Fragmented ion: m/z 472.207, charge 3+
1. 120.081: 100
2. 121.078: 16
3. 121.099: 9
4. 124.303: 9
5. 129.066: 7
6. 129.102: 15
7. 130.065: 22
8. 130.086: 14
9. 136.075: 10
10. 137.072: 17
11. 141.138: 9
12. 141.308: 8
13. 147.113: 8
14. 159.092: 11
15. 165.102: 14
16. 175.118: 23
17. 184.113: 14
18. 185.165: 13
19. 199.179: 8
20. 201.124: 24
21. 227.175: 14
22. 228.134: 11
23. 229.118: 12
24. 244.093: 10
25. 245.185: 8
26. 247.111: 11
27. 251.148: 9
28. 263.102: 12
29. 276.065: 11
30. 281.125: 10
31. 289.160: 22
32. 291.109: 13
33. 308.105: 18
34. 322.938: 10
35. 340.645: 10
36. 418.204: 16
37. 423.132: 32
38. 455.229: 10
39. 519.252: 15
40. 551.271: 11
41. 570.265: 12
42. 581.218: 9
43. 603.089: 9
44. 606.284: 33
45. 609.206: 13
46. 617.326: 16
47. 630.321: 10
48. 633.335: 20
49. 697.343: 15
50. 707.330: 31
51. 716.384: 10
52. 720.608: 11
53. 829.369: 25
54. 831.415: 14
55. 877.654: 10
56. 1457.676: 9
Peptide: FC[Carbamidomethyl]DWVTSTENR 0.99
Chemical formula: C60H87N17O21S
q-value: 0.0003
Source protein: Photosystem II protein D1 (psbA, Q6YXN7)
Location: 17-27
Species: Physcomitrium patens
Order taken from the database: F1-C2
Peaks accounted for:
120.081	immonium F
159.092	immonium W
175.118	y1
289.160	y2
308.105	b2
418.204	y3
423.132	b3
519.252	y4
581.218	a4
606.284	y5
609.206	b4
707.330	y6

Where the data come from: The biological material was derived from Physcomitrium patens. Experimental condition: material: protonema; treatment: high light; time: 1 h; mixed genotypes: wild type background (plastid roGFP2 sensor line) and gr1 knockout. The proteins were cleaved with trypsin. Fragmentation was carried out by HCD, with Q Exactive as the instrument.